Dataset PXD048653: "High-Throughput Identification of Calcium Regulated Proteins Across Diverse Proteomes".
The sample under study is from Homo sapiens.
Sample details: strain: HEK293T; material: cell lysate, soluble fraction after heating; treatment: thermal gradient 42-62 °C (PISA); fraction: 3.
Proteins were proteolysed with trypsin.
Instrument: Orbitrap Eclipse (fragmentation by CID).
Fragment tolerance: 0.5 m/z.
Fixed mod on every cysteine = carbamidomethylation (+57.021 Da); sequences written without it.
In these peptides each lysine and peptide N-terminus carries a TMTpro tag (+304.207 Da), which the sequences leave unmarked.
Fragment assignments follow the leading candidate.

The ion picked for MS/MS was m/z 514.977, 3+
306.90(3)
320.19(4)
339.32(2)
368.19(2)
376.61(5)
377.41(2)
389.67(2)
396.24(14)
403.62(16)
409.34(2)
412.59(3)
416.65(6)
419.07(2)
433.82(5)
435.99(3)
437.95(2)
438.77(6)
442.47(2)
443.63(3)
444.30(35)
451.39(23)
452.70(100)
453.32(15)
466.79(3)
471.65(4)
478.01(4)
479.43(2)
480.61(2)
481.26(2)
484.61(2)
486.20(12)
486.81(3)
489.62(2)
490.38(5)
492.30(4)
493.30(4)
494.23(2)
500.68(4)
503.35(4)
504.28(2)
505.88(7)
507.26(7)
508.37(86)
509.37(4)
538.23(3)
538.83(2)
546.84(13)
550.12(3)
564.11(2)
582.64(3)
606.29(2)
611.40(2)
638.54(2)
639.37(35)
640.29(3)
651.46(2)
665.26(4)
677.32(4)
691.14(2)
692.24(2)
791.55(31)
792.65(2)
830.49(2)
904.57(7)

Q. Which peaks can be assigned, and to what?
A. 451.39 [y1 +K]; 508.37 [y2 +G]; 639.37 [y3 +M]; 433.82 [y5²⁺ +NL]; 493.30 [b2 +ST]; 791.55 [b5 +IAN]; 396.24 [b5²⁺]; 904.57 [b6 +L]; 452.70 [b6²⁺]; 546.84 [b8²⁺ +MG]; 490.38 [y2-H2O]; 509.37 [y2+i]; 640.29 [y3+i]; 792.65 [b5+i]

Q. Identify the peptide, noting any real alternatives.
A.
  STIANLMGK, probability 0.99

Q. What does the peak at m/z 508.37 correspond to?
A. Identity of m/z 508.37: y2 - the last 2 residues (GK), charge 1+.

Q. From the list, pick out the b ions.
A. b2, b5, b6 and b8.

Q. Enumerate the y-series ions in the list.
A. y1, y2, y3 and y5.

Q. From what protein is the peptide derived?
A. Dystonin (DST, Q03001), residues 862 to 870.